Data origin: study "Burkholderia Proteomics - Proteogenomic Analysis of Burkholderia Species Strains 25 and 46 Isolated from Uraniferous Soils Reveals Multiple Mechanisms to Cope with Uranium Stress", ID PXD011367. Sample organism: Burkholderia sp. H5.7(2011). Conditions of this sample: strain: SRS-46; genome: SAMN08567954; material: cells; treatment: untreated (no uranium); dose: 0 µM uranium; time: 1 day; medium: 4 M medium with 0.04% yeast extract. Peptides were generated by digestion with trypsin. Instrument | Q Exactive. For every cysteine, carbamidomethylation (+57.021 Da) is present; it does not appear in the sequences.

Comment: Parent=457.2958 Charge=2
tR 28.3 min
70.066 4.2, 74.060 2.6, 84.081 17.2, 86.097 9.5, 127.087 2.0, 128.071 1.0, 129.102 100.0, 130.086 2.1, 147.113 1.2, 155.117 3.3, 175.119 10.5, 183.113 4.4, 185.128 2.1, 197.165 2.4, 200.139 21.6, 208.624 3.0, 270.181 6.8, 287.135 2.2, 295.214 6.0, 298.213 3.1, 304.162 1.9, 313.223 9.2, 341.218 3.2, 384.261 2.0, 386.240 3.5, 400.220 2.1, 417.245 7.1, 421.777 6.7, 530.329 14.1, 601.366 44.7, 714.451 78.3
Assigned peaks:
y1 +R 175.119
y2 +E 304.162
y3 +I 417.245
y4 +L 530.329
y5 +A 601.366
y6 +L 714.451
y7^2 +K 421.777
b2 +AK 200.139
b3 +L 313.223
b4 +A 384.261
y2-17 287.135
y3-17 400.220
b2-17 183.113
b3-18 295.214
LA internal 185.128
LAL internal 298.213
imm(K-17) 84.081
imm(L/I) 86.097
Peptide matches: {"AKLALIER": 0.99}
Theoretical neutral mass: 912.5757 Da
Error: +1.5 ppm
Share of listed intensity explained: 64%
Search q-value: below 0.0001
Neutral mass: 912.577 Da
Stretches of unproven order: none